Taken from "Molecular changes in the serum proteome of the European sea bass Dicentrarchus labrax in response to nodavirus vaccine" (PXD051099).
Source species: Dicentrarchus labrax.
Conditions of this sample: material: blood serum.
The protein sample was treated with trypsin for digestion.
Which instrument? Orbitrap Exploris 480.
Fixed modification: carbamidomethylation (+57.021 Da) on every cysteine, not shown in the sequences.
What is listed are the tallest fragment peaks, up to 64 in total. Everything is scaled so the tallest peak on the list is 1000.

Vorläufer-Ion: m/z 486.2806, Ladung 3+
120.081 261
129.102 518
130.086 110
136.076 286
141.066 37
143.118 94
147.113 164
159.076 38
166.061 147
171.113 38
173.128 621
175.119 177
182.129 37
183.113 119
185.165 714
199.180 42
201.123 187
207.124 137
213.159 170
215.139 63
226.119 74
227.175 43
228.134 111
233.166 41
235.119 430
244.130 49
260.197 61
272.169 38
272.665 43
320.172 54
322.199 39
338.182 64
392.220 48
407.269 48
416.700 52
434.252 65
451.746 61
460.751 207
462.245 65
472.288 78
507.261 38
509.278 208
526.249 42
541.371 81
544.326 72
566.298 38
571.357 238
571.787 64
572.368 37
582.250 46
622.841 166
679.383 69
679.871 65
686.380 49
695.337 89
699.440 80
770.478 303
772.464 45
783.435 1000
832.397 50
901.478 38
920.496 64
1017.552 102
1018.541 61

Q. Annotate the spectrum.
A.
m/z 783.435: y7
m/z 185.165: a2
m/z 173.128: int(LS-CO)
m/z 235.119: int(PH)
m/z 571.357: y5
m/z 509.278: y9++
m/z 460.751: y8++
m/z 201.123: int(LS)
m/z 175.119: y1
m/z 213.159: b2
m/z 622.841: y11++
m/z 207.124: int(PH-CO)
m/z 183.113: int(LS-H2O)
m/z 228.134: y4-NH3++
m/z 1017.552: y9
m/z 472.288: y4
m/z 679.383: y12++
m/z 462.245: int(LNPH)
m/z 920.496: y8
m/z 451.746: y8-H2O++
m/z 686.380: y6
m/z 392.220: y7++
m/z 227.175: int(IL)
m/z 199.180: int(IL-CO)
m/z 566.298: y10++

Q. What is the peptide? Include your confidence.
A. VILNPHPDVPLSR
ID confidence: 0.99

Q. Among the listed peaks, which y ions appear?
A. y1, y4, y5, y6, y7, y8, y9, y10, y11 and y12.

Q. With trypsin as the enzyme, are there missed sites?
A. None were missed.